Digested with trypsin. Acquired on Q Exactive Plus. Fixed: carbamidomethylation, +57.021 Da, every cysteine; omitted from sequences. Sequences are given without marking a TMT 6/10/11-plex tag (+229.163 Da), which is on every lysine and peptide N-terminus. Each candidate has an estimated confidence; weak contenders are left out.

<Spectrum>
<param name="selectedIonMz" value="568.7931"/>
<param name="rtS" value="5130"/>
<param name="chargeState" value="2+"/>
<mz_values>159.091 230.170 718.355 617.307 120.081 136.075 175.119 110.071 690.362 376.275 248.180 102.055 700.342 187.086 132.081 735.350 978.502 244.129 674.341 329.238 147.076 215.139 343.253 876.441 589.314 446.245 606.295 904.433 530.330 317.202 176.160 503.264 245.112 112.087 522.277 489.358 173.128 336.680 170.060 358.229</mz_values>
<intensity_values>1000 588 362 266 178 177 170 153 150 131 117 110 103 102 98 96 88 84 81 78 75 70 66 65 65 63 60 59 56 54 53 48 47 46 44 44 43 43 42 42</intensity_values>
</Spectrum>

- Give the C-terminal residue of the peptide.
  T (threonine).

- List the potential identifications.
  1) SEGNTWLT 0.98

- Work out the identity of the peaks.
  159.091 imm(W) | 230.170 cleaved tag | 718.355 b5+ | 617.307 b4+ | 690.362 a5+ | 102.055 y1-H2O+ | 700.342 b5-H2O+ | 215.139 y2-H2O+ | 876.441 a6+ | 589.314 a4+ | 446.245 b2+ | 904.433 b6+ | 317.202 b1+ | 503.264 b3+

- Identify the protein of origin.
  Alpha-2-macroglobulin (A2M, Q7SIH1, Bos taurus), residues 1072 to 1079 (not unique: other genes encoding it, 1).

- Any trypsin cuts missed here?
  Missed sites: 0.

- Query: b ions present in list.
  b1, b2, b3, b4, b5 and b6.